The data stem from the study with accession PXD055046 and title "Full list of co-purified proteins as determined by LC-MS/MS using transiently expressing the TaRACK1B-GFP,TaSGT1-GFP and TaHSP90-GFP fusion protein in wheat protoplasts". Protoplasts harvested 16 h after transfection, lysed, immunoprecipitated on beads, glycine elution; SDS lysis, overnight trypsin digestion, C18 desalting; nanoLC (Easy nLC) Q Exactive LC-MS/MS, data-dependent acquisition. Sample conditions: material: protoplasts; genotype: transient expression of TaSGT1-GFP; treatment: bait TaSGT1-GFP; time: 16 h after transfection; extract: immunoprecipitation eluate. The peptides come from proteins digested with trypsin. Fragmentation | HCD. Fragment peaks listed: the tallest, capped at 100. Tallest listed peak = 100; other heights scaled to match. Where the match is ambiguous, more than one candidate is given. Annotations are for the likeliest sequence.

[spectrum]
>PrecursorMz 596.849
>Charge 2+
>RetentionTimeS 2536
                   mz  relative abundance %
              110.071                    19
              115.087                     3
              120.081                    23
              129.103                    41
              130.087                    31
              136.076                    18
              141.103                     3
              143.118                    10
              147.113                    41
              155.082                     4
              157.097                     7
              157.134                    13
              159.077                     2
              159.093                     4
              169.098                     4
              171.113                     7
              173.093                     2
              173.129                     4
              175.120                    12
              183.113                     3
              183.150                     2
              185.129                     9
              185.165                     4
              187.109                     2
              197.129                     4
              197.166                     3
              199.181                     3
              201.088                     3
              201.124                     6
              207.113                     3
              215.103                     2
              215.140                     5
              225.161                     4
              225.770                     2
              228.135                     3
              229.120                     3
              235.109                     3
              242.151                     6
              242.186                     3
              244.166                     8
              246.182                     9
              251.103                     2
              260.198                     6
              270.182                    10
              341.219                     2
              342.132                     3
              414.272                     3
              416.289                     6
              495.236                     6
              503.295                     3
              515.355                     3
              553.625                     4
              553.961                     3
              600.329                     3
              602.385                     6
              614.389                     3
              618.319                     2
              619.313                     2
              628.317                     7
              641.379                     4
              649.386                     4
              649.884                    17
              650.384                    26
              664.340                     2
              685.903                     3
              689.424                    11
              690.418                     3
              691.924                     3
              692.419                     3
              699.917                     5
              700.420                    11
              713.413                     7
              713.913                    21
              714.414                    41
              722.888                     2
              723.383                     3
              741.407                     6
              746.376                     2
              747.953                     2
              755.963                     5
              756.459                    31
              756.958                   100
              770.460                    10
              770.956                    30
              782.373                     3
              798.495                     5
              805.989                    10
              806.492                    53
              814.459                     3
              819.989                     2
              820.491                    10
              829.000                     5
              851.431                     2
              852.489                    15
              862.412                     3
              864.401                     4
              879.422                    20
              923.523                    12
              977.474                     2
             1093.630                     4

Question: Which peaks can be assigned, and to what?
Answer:
y1	147.113
y2	260.198
y4	416.289
y5	515.355
y6	602.385
y7	689.424
y8	852.489
y9	923.523
y11	1093.630
b2	157.097
b3	270.182
b4	341.219
y1-NH3	130.087
a2	129.103
a3	242.186
int(GLA)	242.151
immonium Y	136.076

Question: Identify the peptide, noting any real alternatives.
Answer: VGLAYSSVGVLK
Confidence: 99%

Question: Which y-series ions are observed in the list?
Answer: y1, y2, y4, y5, y6, y7, y8, y9 and y11.

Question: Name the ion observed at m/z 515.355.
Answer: The m/z 515.355 peak is y5, meaning the last 5 residues (VGVLK), charge 1+.